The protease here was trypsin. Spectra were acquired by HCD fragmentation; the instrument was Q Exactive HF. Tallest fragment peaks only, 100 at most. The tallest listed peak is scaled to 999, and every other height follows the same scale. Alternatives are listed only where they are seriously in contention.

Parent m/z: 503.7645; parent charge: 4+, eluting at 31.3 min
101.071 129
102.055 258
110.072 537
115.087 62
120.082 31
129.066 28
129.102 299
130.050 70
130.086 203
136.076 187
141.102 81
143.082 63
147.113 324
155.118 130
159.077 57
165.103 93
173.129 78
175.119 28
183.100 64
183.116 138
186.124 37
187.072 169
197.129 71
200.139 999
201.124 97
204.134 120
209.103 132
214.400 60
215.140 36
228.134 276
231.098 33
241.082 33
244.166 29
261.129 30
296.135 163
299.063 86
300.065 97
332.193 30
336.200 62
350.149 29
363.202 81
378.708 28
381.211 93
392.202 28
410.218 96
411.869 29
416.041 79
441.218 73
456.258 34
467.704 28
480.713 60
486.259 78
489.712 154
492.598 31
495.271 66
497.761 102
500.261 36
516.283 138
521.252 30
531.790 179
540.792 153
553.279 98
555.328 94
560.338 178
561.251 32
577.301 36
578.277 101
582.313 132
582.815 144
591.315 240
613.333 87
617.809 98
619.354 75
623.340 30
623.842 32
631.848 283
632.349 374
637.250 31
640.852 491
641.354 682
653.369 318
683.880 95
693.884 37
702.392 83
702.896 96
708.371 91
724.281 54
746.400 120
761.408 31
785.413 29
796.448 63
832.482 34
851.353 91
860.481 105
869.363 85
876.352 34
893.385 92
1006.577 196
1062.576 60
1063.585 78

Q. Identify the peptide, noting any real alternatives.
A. AHSPQGEGEIPLHRGEAVK
Posterior probability: 99%

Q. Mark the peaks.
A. 147.11 = y1 | 796.45 = y7 | 1006.58 = y9 | 336.20 = y9³⁺ | 560.34 = y10²⁺ | 653.37 = y12²⁺ | 746.40 = y14²⁺ | 209.10 = b2 | 296.14 = b3 | 521.25 = b5 | 261.13 = b5²⁺ | 578.28 = b6 | 893.39 = b9 | 129.10 = y1-H2O | 130.09 = y1-NH3 | 486.26 = y5-NH3 | 495.27 = y9-NH3²⁺ | 561.25 = b6-NH3 | 876.35 = b9-NH3 | 101.07 = immonium Q | 102.06 = immonium E | 110.07 = immonium H

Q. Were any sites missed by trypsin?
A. Cleavage was missed after R14, for a total of 1.

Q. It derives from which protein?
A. SH3 and multiple ankyrin repeat domains protein 3 (Shank3, Q4ACU6), residues 480 to 498.

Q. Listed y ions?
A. y1, y7, y9, y10, y12 and y14.

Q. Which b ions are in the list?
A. b2, b3, b5, b6 and b9.